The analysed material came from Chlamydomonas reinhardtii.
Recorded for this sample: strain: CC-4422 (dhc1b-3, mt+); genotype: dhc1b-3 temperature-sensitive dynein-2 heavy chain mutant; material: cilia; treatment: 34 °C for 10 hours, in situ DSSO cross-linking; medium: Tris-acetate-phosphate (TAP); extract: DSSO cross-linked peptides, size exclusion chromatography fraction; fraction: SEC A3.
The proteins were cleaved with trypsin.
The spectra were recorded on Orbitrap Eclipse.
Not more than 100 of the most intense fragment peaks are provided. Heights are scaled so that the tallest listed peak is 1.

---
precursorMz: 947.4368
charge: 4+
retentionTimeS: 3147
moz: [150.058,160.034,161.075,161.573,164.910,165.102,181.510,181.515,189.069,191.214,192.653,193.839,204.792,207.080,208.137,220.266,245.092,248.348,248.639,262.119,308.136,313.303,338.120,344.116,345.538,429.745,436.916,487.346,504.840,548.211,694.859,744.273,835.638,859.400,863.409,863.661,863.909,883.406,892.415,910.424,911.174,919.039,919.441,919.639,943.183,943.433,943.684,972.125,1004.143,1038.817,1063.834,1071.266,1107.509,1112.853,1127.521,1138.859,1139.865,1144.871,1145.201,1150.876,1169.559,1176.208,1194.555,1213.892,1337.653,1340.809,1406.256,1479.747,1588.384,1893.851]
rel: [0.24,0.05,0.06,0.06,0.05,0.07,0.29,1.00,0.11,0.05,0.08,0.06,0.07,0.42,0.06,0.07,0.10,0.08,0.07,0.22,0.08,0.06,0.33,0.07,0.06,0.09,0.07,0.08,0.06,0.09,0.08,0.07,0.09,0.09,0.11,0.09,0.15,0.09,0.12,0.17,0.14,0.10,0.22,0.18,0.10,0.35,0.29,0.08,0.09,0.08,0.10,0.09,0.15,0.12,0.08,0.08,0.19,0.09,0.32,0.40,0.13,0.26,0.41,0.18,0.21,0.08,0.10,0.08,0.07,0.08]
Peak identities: 150.058 [y1+ +M]; 207.080 [y2+ +G]; 338.120 [y3+ +M]; 1213.892 [y33+++]; 262.119 [b2+ +FN]; 548.211 [b5+ +GND]; 883.406 [b16++]; 1112.853 [b30+++]; 189.069 [y2-H2O+]; 245.092 [b2-NH3+]; 943.183 [p-NH3++++]; 943.433 [p-NH3++++ isotope]; 943.684 [p-NH3++++ 2nd isotope]
Ranked matches:
1. FNGNDMVPHFTTFSAVPHPDVKPMAYANSYLMGM	0.60
Precursor neutral mass: 3785.718 Da